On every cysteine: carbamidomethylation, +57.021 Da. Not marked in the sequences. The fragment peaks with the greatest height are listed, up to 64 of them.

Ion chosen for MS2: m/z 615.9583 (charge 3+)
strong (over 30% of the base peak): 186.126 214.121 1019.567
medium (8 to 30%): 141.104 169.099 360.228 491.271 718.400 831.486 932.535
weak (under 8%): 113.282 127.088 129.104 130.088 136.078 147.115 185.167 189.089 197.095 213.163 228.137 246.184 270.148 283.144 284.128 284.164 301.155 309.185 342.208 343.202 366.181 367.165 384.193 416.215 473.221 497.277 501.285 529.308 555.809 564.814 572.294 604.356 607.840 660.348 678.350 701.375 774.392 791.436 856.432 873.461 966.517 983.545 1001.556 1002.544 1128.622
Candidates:
1. YDSSGTFCYLDYVKK (0.60)
Observed mass: 1844.853 Da
Assignments: 130.088 (y1-NH3), 136.078 (Imm-Y), 147.115 (y1)

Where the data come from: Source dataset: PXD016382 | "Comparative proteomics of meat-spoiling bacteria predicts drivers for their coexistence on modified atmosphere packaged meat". Recorded for this sample: material: bacterial cells; medium: meat simulation medium; time: exponential growth phase. Protease: trypsin. Mass spectrometer Q Exactive HF-X, fragmentation HCD.